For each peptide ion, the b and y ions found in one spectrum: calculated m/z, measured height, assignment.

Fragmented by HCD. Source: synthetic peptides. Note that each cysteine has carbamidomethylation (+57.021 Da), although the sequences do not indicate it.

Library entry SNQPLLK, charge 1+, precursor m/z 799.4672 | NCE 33
147.113 4 y1+
202.082 12 b2+
260.197 20 y2+
330.141 37 b3+
373.281 5 y3+
427.194 19 b4+
470.334 100 y4+
540.278 17 b5+
598.392 3 y5+
653.362 9 b6+
712.435 1 y6+

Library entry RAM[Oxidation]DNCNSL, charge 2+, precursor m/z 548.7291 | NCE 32
132.102 33 y1+
219.134 48 y2+
228.146 12 b2+
302.629 40 b5++
375.181 40 b3+
382.644 22 b6++
483.182 50 b8++
490.208 43 b4+
604.251 100 b5+
764.281 77 b6+
878.324 72 b7+
965.356 23 b8+

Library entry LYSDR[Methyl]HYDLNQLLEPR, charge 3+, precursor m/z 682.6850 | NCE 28
175.119 6 y1+
272.172 83 y2+
277.155 8 b2+
393.698 4 b6++
401.214 20 y3+
475.230 7 b7++
514.298 75 y4+
532.743 58 b8++
589.285 32 b9++
627.382 50 y5+
646.307 37 b10++
710.336 100 b11++
755.441 29 y6+
766.878 30 b12++
784.421 6 y12++
786.389 7 b6+
823.420 6 b13++
869.484 37 y7+
885.450 83 y14++
887.942 16 b14++
966.982 29 y15++
982.568 8 y8+
1064.480 9 b8+
1097.595 14 y9+
1177.564 7 b9+
1291.607 6 b10+

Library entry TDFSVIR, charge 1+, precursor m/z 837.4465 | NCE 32
175.119 23 y1+
217.082 3 b2+
288.203 3 y2+
364.150 7 b3+
387.271 2 y3+
451.182 11 b4+
474.303 2 y4+
550.251 5 b5+
621.372 100 y5+
736.399 3 y6+

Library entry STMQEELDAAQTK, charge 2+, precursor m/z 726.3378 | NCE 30
147.113 8 y1+
189.087 26 b2+
248.160 26 y2+
320.127 5 b3+
376.219 20 y3+
447.256 28 y4+
448.186 9 b4+
518.293 40 y5+
566.778 7 y10++
577.229 8 b5+
632.298 9 y11++
633.320 55 y6+
706.271 5 b6+
746.404 51 y7+
819.355 2 b7+
875.447 62 y8+
1004.490 100 y9+
1132.548 33 y10+
1263.589 16 y11+

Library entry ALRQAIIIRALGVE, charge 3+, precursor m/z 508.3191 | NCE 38
148.060 62 y1+
185.128 3 b2+
247.129 4 y2+
270.666 2 b5++
341.230 8 b3+
383.750 1 b7++
469.288 4 b4+
518.343 19 b9++
540.325 17 b5+
553.861 8 b10++
610.404 9 b11++
638.914 100 b12++
644.373 5 y6+
653.409 16 b6+
688.448 10 b13++
757.457 12 y7+
766.493 8 b7+
870.541 12 y8+
1276.821 2 b12+